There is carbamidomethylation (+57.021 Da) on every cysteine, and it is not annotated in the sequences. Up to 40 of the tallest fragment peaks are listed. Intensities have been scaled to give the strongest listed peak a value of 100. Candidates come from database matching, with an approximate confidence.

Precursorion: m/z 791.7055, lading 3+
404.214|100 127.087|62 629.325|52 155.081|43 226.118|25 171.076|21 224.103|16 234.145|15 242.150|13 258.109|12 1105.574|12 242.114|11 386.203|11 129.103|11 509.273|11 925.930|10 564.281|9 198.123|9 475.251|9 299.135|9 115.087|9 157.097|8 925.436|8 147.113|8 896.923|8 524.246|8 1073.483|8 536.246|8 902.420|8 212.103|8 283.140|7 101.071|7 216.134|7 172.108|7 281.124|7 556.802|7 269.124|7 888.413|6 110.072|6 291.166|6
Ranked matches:
- GPSGPQGP[Oxidation]GGPP[Oxidation]GPKGNSGEPGAP[Oxidation]GSK, probability 60%
Fragment annotation:
404.214|100(y4) 127.087|62(a2) 629.325|52(y7) 155.081|43(b2) 226.118|25(int. PQ) 171.076|21(int. GP[Oxidation]) 224.103|16(b3-H2O) 234.145|15(y2) 242.150|13(?) 258.109|12(int. P[Oxidation]GS) 1105.574|12(?) 242.114|11(b3) 386.203|11(y4-H2O) 129.103|11(y1-H2O) 509.273|11(?) 925.930|10(y21^2 iso1) 564.281|9(?) 198.123|9(int. PQ-CO) 475.251|9(y5) 299.135|9(b4) 115.087|9(?) 157.097|8(?) 925.436|8(y21^2) 147.113|8(y1) 896.923|8(y20^2) 524.246|8(b6) 1073.483|8(y12) 536.246|8(?) 902.420|8(y10) 212.103|8(int. GGP) 283.140|7(int. GPQ) 101.071|7(immonium Q) 216.134|7(y2-H2O) 172.108|7(?) 281.124|7(b4-H2O) 556.802|7(?) 269.124|7(?) 888.413|6(y20-NH3^2) 110.072|6(?) 291.166|6(y3)

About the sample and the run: This one is from Homo sapiens. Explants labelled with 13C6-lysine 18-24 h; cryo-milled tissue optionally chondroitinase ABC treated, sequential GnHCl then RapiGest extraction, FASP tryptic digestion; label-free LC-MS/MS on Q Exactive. Sample conditions: material: normal palmar fascia explant tissue; clinical group: normal (carpal tunnel surgery control). Protease for the digest: trypsin. Spectra were acquired on Q Exactive.